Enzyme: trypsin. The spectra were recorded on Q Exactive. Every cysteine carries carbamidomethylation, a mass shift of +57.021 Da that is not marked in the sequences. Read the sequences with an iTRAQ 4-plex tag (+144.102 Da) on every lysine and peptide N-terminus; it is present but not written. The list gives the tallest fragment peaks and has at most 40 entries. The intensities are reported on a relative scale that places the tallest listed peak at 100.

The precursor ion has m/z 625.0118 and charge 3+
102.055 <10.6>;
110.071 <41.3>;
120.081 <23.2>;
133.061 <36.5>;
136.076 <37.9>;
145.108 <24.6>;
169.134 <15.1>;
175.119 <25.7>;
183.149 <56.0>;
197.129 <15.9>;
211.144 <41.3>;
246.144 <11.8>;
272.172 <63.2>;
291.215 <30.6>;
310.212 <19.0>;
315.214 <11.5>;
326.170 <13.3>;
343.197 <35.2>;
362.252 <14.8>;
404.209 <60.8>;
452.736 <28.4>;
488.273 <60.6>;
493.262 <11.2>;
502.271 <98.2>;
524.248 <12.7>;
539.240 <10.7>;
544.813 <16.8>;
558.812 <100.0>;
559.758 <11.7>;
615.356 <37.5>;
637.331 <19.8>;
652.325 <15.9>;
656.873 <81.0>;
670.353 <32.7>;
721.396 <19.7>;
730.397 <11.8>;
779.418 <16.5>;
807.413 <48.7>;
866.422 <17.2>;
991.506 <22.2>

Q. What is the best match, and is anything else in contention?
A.
  VAPEEHPVLLTEAPLN - 99%

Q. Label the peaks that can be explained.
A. 558.812 -> b9++, 502.271 -> b8++, 656.873 -> b11-H2O++, 404.209 -> b6++, 183.149 -> int PL-CO, 807.413 -> b6, 110.071 -> H immonium, 211.144 -> int PL, 615.356 -> b10++, 133.061 -> y1, 343.197 -> y3, 670.353 -> b5, 452.736 -> b7++, 145.108 -> intact tag, 721.396 -> b12-H2O++, 310.212 -> int PVL, 779.418 -> a6, 197.129 -> int PV, 169.134 -> int PV-CO, 326.170 -> y3-NH3, 246.144 -> y2, 730.397 -> b12++, 315.214 -> b2, 493.262 -> b8-H2O++, 102.055 -> E immonium

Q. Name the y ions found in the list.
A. y1, y2 and y3.

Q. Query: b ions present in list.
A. b2, b5, b6, b7, b8, b9, b10 and b12.

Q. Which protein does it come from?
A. Actin, cytoplasmic 2 (Actg1, P63260), residues 96 to 111; number of other genes with the same peptide: 1.